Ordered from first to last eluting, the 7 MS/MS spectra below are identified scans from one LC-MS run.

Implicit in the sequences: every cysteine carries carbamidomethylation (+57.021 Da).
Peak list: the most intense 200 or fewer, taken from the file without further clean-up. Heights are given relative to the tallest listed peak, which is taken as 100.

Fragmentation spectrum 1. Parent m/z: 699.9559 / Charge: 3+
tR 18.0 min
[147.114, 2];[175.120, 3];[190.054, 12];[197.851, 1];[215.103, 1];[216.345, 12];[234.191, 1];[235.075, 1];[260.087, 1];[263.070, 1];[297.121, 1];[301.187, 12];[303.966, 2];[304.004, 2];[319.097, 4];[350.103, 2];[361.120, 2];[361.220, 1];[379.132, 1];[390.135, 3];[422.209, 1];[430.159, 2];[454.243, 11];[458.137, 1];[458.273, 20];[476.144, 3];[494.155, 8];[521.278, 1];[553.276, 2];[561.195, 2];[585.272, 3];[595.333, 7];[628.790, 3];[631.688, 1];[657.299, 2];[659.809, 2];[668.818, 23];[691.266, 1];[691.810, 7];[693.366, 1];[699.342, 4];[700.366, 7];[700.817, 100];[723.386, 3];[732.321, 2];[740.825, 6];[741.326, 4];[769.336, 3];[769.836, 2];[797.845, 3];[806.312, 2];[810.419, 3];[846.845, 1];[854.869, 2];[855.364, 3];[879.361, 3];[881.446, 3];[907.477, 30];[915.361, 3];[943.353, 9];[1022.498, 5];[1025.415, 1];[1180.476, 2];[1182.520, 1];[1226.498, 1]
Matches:
- (+42.01)-M(+15.99)EANGGPGGSGGANDSQHDPGK, probability 90%
Chemical formula: C81H124N28O36S
Organism: Bos taurus
Ion assignments: 147.114 y1, 190.054 b1, 301.187 y3, 319.097 b2, 390.135 b3, 553.276 y5, 561.195 b5, 732.321 y16-NH3 2+, 740.825 y16 2+, 741.326 y16 2+ iso1, 769.336 y17 2+, 769.836 y17 2+ iso1, 797.845 y18 2+, 854.869 y19 2+, 855.364 y19 2+ iso1, 1182.520 y12

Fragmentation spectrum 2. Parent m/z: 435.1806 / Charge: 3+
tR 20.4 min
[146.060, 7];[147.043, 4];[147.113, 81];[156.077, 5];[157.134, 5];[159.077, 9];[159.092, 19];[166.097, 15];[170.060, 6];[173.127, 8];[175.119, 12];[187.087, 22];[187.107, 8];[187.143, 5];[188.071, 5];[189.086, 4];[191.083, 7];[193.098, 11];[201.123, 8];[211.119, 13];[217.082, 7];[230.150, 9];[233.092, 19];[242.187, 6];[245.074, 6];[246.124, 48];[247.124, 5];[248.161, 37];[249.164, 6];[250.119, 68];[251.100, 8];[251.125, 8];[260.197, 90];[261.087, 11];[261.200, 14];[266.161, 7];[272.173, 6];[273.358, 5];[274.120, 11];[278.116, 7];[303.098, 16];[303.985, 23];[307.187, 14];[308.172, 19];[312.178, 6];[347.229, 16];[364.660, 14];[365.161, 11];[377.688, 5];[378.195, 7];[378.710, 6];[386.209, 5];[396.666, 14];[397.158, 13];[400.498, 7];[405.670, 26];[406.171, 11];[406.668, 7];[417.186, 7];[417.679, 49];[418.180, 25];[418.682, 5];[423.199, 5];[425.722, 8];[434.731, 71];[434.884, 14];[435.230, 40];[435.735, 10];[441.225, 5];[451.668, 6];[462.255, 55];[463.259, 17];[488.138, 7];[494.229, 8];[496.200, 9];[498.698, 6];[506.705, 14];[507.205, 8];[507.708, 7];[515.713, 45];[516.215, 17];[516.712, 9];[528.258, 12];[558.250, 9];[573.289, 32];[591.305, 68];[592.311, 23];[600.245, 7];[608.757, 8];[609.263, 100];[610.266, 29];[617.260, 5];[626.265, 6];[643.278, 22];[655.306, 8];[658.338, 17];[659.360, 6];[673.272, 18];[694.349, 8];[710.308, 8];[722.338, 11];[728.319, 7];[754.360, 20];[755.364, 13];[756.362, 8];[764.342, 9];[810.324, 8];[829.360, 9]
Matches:
- SWGYHDCNHK, probability 99%
Chemical formula: C56H74N18O17S
Organism: Bos taurus
Ion assignments: 147.113 y1, 159.092 imm. W, 246.124 a2, 266.161 y2-H2O, 274.120 b2, 396.666 y6-H2O 2+, 397.158 y6-NH3 2+, 405.670 y6 2+, 406.171 y9 3+, 506.705 y8-H2O 2+, 507.205 y8-H2O 2+ iso1, 507.708 y8-H2O 2+ iso2, 515.713 y8 2+, 516.215 y8 2+ iso1, 516.712 y8 2+ iso2, 558.250 y4, 600.245 y9-NH3 2+, 608.757 y9 2+, 673.272 y5, 810.324 y6

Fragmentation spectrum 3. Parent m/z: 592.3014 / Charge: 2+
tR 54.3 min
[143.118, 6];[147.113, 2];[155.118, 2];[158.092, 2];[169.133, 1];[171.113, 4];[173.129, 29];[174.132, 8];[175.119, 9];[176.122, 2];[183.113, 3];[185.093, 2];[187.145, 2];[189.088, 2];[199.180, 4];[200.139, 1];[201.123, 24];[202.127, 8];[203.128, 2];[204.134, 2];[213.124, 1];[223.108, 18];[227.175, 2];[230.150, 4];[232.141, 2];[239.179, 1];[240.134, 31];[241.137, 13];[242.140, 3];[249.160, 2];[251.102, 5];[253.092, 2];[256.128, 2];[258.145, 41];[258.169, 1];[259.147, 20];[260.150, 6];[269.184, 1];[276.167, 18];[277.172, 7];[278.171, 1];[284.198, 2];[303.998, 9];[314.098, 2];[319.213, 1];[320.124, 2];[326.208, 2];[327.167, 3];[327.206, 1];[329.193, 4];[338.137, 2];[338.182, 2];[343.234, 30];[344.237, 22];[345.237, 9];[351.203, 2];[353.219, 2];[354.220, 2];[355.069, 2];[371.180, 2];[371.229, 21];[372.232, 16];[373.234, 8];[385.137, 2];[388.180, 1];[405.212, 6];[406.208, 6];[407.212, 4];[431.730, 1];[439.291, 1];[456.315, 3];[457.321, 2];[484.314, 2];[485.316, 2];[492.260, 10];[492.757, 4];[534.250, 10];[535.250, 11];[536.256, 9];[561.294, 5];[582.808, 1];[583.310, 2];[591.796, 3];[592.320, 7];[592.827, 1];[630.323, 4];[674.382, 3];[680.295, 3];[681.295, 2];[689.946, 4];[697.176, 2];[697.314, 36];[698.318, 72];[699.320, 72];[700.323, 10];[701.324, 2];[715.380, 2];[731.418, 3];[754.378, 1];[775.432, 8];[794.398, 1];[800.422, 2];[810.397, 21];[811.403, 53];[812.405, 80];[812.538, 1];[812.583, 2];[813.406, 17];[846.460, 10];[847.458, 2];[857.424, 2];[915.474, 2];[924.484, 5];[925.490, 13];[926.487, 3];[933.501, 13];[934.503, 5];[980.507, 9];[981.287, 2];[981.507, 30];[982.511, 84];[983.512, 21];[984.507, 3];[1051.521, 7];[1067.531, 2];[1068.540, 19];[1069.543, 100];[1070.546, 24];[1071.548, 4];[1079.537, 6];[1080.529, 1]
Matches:
- SYSATLTDLGR, probability 90%
Chemical formula: C50H82N14O19
Organism: Bos taurus
Ion assignments: 158.092 y1-NH3, 175.119 y1, 176.122 y1 iso1, 223.108 a2, 232.141 y2, 251.102 b2, 320.124 b3-H2O, 338.137 b3, 561.294 y5, 674.382 y6, 775.432 y7, 846.460 y8, 847.458 y8 iso1, 933.501 y9, 934.503 y9 iso1, 1079.537 y10-NH3
Likely co-fragmented peptide: ISGLIYEETR/2 at m/z 590.81, with 201.123 b2, 258.145 b3, 276.167 y2, 371.229 b4, 405.212 y3, 484.314 b5, 534.250 y4, 697.314 y5, 810.397 y6, 980.507 y8, 1067.531 y9

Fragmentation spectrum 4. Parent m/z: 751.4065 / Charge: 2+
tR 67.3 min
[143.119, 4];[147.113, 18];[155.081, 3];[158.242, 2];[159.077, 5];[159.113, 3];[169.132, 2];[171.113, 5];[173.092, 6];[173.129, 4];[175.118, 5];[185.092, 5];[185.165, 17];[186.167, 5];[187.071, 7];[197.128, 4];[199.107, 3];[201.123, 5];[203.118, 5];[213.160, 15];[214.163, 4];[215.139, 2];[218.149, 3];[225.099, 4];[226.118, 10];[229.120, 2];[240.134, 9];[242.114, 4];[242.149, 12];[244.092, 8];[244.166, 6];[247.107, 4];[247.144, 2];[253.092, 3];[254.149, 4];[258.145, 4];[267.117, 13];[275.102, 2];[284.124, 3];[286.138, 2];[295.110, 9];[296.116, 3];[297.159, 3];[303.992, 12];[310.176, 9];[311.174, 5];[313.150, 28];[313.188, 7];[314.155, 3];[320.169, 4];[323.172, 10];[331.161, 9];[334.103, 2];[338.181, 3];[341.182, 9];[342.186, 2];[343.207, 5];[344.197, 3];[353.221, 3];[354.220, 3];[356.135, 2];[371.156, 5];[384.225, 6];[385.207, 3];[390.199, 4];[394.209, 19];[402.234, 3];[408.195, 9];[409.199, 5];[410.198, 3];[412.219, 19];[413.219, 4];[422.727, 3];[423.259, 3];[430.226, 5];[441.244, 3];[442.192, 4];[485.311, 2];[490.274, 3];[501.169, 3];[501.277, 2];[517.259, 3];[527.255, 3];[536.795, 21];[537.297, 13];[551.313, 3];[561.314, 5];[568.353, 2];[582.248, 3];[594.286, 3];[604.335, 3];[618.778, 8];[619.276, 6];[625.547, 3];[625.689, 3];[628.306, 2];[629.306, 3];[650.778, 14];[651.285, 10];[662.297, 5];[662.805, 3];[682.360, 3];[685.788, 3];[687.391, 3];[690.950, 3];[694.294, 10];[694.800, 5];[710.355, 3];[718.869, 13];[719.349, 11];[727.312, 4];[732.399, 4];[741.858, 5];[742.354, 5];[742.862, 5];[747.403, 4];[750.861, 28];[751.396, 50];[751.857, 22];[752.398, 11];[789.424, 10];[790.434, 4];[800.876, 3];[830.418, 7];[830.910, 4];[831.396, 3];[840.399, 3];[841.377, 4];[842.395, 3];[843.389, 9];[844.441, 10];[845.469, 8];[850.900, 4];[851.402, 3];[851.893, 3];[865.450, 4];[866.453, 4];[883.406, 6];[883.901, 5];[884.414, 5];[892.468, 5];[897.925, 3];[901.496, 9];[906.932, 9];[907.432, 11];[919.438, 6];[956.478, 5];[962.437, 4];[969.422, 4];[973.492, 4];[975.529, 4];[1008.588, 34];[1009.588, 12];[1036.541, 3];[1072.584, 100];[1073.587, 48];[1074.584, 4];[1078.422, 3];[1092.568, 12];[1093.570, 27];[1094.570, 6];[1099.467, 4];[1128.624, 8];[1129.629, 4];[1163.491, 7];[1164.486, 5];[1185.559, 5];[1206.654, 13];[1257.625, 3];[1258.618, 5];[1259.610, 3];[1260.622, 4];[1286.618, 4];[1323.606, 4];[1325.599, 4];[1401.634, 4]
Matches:
- ATASVPSVGLM(+15.99)SPLR, probability 99%
Chemical formula: C64H112N18O21S
Organism: Bos taurus
Ion assignments: 155.081 b2-H2O, 173.092 b2, 175.118 y1, 226.118 b3-H2O, 240.134 ASV-H2O internal, 258.145 ASV internal, 313.150 b4-H2O, 314.155 b4-H2O iso1, 331.161 b4, 341.182 PSVG internal, 342.186 PSVG internal iso1, 402.234 a5, 412.219 b5-H2O, 413.219 b5-H2O iso1, 430.226 b5, 536.795 y10 2+, 537.297 y10 2+ iso1, 732.399 y6, 789.424 y7, 790.434 y7 iso1, 975.529 y9, 1008.588 y10-CH4SO, 1009.588 y10-CH4SO iso1, 1072.584 y10, 1073.587 y10 iso1, 1074.584 y10 iso2

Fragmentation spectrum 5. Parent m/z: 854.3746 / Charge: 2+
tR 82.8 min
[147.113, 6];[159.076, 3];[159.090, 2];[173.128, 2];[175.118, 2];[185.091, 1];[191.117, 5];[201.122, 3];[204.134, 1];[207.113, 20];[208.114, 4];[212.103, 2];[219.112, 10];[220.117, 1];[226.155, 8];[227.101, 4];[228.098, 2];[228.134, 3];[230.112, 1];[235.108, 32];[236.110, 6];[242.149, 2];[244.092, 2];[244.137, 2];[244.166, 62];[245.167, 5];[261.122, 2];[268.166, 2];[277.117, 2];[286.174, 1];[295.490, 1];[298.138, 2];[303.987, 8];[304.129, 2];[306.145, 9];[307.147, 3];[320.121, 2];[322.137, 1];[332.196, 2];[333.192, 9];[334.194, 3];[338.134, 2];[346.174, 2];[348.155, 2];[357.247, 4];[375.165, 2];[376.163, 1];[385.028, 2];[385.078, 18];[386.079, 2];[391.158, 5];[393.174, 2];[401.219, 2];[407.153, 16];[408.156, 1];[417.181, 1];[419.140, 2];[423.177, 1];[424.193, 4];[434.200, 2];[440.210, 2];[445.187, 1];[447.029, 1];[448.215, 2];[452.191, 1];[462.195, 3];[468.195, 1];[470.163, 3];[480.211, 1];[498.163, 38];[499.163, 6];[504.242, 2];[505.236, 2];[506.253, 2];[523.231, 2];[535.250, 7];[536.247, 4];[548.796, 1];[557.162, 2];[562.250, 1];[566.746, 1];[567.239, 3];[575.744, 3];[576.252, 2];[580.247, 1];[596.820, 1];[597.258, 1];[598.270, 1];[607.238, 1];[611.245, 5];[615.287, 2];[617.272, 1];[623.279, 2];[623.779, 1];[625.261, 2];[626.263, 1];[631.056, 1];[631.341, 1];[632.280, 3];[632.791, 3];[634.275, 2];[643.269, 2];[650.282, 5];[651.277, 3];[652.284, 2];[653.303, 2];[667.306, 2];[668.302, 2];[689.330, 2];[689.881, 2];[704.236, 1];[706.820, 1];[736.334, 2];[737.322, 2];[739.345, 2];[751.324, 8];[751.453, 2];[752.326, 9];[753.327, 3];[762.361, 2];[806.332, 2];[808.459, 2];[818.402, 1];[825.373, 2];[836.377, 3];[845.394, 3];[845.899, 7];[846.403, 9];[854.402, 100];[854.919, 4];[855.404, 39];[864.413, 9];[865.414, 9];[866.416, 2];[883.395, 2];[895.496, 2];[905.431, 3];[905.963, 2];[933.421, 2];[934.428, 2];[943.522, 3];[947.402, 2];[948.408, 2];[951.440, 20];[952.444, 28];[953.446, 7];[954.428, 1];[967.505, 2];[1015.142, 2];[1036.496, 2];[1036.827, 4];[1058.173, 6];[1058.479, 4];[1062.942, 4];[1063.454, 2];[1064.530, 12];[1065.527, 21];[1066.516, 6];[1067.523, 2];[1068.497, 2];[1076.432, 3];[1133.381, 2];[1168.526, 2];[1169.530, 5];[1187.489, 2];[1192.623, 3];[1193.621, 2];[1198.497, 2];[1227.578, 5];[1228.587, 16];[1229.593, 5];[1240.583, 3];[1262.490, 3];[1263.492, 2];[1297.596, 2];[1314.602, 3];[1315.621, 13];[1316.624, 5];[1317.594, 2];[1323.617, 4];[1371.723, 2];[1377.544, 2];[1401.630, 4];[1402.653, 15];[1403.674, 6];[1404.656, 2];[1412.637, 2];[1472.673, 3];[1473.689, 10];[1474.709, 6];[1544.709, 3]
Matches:
- FALNGEEFM(+15.99)M(+15.99)FDPK, probability 90%
Chemical formula: C77H110N16O24S2
Organism: Bos taurus
Ion assignments: 147.113 y1, 191.117 a2, 219.112 b2, 220.117 b2 iso1, 226.155 y2-H2O, 244.166 y2, 245.167 y2 iso1, 332.196 b3, 506.253 y4, 615.287 b6-NH3, 653.303 y5, 736.334 y6-CH4SO, 883.395 y7-CH4SO, 947.402 y7, 948.408 y7 iso1, 1076.432 y8, 1187.489 y9-H2O, 1262.490 y10, 1263.492 y10 iso1
Likely co-fragmented peptide: YAASSYLSLTDSDWK/2 at m/z 853.90, with 235.108 b2, 306.145 b3, 333.192 y2, 393.174 b4, 448.215 y3, 480.211 b5, 535.250 y4, 643.269 b6, 751.324 y6, 864.413 y7, 951.440 y8, 1064.530 y9

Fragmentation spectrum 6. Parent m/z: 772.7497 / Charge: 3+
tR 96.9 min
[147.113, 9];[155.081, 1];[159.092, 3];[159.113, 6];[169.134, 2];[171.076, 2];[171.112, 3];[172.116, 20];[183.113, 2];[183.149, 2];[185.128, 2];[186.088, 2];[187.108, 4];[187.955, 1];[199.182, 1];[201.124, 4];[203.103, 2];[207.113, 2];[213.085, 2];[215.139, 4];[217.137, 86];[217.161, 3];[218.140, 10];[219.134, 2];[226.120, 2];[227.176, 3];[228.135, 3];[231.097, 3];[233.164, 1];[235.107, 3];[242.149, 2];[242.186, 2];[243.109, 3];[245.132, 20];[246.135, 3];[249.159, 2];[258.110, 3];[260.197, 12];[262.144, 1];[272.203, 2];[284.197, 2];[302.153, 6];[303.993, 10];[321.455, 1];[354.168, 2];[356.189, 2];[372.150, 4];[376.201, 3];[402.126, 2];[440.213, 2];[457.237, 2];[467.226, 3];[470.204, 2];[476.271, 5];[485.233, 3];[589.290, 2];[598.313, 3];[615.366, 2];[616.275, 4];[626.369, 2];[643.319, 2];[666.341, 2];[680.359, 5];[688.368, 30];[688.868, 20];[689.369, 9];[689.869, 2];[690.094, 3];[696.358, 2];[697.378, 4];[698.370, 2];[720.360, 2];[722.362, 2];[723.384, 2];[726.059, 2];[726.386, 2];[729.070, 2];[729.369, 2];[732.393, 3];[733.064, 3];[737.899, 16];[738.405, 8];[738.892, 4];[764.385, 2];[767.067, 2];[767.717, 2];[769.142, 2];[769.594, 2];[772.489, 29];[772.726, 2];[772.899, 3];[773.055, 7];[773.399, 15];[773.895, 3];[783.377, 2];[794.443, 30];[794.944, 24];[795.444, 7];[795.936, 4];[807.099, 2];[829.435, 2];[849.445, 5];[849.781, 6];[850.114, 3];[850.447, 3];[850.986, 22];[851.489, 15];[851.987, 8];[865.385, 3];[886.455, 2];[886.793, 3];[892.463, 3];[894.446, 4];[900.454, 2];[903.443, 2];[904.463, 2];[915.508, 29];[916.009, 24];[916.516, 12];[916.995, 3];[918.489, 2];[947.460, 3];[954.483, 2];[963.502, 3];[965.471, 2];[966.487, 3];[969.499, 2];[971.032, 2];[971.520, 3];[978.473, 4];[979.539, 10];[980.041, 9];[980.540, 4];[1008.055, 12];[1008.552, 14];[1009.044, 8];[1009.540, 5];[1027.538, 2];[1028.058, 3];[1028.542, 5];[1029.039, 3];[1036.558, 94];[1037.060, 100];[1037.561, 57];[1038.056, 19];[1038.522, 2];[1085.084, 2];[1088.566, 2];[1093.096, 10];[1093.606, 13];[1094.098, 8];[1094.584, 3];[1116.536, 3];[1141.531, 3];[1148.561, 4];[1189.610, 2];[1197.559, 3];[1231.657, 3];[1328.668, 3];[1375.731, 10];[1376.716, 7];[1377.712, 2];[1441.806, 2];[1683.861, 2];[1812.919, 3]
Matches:
- MLGGQEILVPLRDSMTVSELK, probability 99%
Chemical formula: C100H174N26O32S2
Organism: Bos taurus
Ion assignments: 147.113 y1, 159.113 VS-CO internal, 171.112 LG internal, 183.113 TV-H2O internal, 186.088 GQ internal, 187.108 VS internal, 199.182 IL-CO internal, 201.124 TV internal, 217.137 a2, 218.140 a2 iso1, 227.176 IL internal, 228.135 LGG internal, 242.186 y2-H2O, 243.109 GGQ internal, 245.132 b2, 246.135 b2 iso1, 258.110 QE internal, 260.197 y2, 302.153 b3, 372.150 GGQE internal, 470.204 b5-NH3, 476.271 y4, 616.275 b6, 688.368 y12 2+, 688.868 y12 2+ iso1, 689.369 y12 2+ iso2, 689.869 y12 2+ iso3, 729.070 y20 3+, 729.369 b7, 737.899 y13 2+, 738.405 y13 2+ iso1, 767.067 precursor-NH3 3+, 794.443 y14 2+, 794.944 y14 2+ iso1, 795.444 y14 2+ iso2, 850.986 y15 2+, 851.489 y15 2+ iso1, 851.987 y15 2+ iso2, 915.508 y16 2+, 916.009 y16 2+ iso1, 916.516 y16 2+ iso2, 971.032 y17-NH3 2+, 979.539 y17 2+, 980.041 y17 2+ iso1, 980.540 y17 2+ iso2, 1008.055 y18 2+, 1008.552 y18 2+ iso1, 1027.538 y19-H2O 2+, 1028.058 y19-NH3 2+, 1036.558 y19 2+, 1037.060 y19 2+ iso1, 1037.561 y19 2+ iso2, 1038.056 y19 2+ iso3, 1093.096 y20 2+, 1093.606 y20 2+ iso1, 1148.561 y10-NH3, 1375.731 y12

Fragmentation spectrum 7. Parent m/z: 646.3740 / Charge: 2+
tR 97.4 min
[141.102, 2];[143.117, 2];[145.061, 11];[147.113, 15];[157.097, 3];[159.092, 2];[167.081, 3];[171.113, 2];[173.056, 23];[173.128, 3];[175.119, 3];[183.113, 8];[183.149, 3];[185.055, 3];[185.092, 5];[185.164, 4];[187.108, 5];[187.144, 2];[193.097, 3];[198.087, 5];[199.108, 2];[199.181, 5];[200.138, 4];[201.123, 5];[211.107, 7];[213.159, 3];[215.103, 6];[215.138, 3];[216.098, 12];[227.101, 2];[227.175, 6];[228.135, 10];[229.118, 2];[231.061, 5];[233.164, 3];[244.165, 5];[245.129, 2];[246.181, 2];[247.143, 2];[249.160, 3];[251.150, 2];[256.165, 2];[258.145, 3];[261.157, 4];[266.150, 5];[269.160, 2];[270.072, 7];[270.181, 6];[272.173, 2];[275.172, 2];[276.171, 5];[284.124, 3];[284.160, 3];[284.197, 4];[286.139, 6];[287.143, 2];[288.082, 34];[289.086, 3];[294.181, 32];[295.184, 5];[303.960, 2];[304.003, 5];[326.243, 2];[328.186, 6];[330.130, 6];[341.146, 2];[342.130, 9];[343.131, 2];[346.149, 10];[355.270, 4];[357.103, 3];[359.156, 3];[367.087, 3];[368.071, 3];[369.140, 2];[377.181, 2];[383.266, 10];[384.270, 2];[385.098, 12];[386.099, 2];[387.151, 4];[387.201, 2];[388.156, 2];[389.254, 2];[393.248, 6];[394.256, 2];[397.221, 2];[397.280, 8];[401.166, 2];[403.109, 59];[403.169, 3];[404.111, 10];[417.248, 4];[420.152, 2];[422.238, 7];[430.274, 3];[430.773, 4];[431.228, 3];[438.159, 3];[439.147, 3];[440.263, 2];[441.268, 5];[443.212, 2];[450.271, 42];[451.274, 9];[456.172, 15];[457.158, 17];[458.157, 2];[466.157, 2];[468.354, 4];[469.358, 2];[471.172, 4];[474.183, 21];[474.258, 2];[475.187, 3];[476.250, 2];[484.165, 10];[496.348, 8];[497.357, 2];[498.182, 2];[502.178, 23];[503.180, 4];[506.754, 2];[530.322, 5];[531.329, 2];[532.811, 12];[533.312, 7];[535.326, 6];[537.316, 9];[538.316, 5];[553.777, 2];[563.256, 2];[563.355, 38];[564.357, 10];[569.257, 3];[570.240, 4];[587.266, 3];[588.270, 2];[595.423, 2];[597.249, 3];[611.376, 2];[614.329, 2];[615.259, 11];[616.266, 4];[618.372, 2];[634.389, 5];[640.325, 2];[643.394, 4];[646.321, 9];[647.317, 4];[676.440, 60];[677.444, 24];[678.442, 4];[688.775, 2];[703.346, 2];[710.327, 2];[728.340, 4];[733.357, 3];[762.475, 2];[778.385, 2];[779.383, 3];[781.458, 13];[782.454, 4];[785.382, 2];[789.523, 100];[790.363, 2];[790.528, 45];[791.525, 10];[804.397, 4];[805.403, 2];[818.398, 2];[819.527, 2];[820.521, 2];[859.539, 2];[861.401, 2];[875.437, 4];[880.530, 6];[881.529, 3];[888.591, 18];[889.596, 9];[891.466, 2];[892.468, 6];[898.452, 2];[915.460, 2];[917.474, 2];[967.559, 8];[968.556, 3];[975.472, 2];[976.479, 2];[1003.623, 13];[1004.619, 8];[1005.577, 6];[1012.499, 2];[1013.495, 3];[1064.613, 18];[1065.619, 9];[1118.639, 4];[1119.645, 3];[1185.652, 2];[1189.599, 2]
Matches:
- LNPSVFVIFQK, probability 90%
Chemical formula: C63H98N14O15
Organism: Bos taurus
Ion assignments: 147.113 y1, 200.138 a2, 211.107 b2-NH3, 228.135 b2, 258.145 y2-NH3, 275.172 y2, 422.238 y3, 532.811 y9 2+, 533.312 y9 2+ iso1, 535.326 y4, 634.389 y5, 781.458 y6, 782.454 y6 iso1, 880.530 y7, 881.529 y7 iso1, 967.559 y8, 968.556 y8 iso1, 1064.613 y9, 1065.619 y9 iso1
Likely co-fragmented peptide: DGDDVIIIGVFK/2 at m/z 645.85, with 173.056 b2, 288.082 b3, 294.181 y2, 393.248 y3, 403.109 b4, 450.271 y4, 502.178 b5, 563.355 y5, 615.259 b6, 676.440 y6, 789.523 y7, 888.591 y8, 898.452 b9, 1003.623 y9, 1118.639 y10

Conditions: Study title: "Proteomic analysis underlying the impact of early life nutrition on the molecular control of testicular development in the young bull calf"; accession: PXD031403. The analysed material came from Bos taurus. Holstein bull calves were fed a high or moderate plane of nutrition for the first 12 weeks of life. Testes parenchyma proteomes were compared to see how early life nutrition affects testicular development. Sample conditions: material: testes parenchyma. The enzyme used for digestion was trypsin. MS/MS on Q Exactive, fragmentation by HCD.